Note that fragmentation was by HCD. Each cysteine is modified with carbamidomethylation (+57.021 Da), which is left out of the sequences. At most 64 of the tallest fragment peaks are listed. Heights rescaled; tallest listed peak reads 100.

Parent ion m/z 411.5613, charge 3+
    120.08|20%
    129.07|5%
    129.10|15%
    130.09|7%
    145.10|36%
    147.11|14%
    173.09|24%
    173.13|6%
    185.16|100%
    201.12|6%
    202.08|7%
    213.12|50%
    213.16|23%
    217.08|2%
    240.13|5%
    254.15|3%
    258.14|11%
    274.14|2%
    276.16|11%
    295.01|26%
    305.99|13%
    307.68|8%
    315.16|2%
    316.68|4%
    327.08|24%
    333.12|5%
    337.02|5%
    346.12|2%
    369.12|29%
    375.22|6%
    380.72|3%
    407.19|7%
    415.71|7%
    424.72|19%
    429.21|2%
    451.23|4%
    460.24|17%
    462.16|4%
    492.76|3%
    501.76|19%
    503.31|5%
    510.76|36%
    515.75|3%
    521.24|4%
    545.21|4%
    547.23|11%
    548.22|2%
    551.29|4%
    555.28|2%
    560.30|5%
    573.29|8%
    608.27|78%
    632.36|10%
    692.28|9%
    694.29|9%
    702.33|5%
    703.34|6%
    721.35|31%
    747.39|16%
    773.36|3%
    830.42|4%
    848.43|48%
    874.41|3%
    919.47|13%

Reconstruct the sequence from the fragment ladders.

Precursor m/z 411.5613 at 3+ works out to 1231.662 Da neutral mass.

Here is the y series, read from the C-terminus and starting from water plus a proton (19.018):
y1 147.11: +128.09 = K
y2 276.16: +129.05 = E
y3 375.22: +99.06 = V
y4 503.31: +128.09 = K
y5 632.36: +129.05 = maybe E
y6 747.39: +115.03 = D
y7 848.43: +101.04 = T
y8 919.47: +71.04 = A
Final y -> MH+: 313.20 = a gap, left open

Putting the steps together: [313.20]ATD[129.05]KVEK. This is not a full sequence.

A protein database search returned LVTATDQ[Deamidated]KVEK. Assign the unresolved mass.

LVT accounts for the 313.20 gap (calc. 313.200).
Q[Deamidated] accounts for the 129.05 gap (calc. 129.043).
The whole peptide comes to 1231.666 Da, against 1231.662 measured.

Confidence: 99%
Assigned peaks: 129.10 [y1-H2O] | 130.09 [y1-NH3] | 145.10 [int(TA-CO)] | 147.11 [y1] | 173.09 [int(TA)] | 173.13 [int(VT-CO)] | 185.16 [a2] | 201.12 [int(VT)] | 213.16 [b2] | 217.08 [int(TD)] | 258.14 [y2-H2O] | 274.14 [int(TAT)] | 276.16 [y2] | 307.68 [y5-H2O^2+] | 316.68 [y5^2+] | 346.12 [int(TDQ[Deamidated])] | 375.22 [y3] | 415.71 [y7-H2O^2+] | 424.72 [y7^2+] | 451.23 [y8-H2O^2+] | 460.24 [y8^2+] | 501.76 [y9-H2O^2+] | 503.31 [y4] | 510.76 [y9^2+] | 551.29 [y10-H2O^2+] | 560.30 [y10^2+] | 632.36 [y5] | 747.39 [y6] | 830.42 [y7-H2O] | 848.43 [y7] | 919.47 [y8]
Probably co-isolated: VLSNMEK, charge 2, m/z 410.71; its peaks: 407.19 [y3] | 521.24 [y4] | 608.27 [y5] | 721.35 [y6]